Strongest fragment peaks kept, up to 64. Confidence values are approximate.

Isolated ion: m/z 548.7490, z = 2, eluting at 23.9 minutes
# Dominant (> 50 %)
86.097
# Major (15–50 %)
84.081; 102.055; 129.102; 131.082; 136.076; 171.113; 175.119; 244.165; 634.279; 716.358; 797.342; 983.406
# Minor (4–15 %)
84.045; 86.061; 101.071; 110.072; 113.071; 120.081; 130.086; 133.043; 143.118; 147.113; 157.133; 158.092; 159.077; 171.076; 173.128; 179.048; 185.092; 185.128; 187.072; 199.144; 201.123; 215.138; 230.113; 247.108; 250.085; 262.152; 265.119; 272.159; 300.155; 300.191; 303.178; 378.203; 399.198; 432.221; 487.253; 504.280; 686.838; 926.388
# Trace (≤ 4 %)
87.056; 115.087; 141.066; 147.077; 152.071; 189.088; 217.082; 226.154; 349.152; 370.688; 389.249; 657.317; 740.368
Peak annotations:
m/z 86.097: imm(L/I)
m/z 634.279: y5
m/z 171.113: b2
m/z 797.342: y6
m/z 983.406: y8
m/z 102.055: imm(E)
m/z 175.119: y1
m/z 136.076: imm(Y)
m/z 300.155: b3
m/z 84.045: imm(E-H2O)
m/z 303.178: y2
m/z 432.221: y3
m/z 101.071: imm(Q)
m/z 143.118: a2
m/z 159.077: GE-CO internal
m/z 158.092: y1-NH3
m/z 926.388: y7
m/z 187.072: GE internal
m/z 272.159: a3
m/z 265.119: y4-H2O²⁺
Leading candidate: LGEYSDEQR
How sure: near certain
Molecular formula: C45H69N13O19; Calculated mass: 1095.4833 Da; Error: +0.2 ppm; Explained intensity: 53%; Protein match: Uncharacterized protein (GL50803_0095693, A8B2K6); Organism: Giardia intestinalis; Measured neutral mass: 1095.483 Da; Residues the ladder does not order: S5-D6

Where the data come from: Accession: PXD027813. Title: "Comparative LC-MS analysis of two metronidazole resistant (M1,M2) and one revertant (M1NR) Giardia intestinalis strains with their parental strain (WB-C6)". Biological source: Giardia lamblia ATCC 50803. Experimental condition: material: trophozoite cells; medium: TYI-S-33; strain: WB-C6; genotype: parental, metronidazole sensitive. Proteins were subjected to digestion with trypsin. Acquisition: HCD on Q Exactive Plus.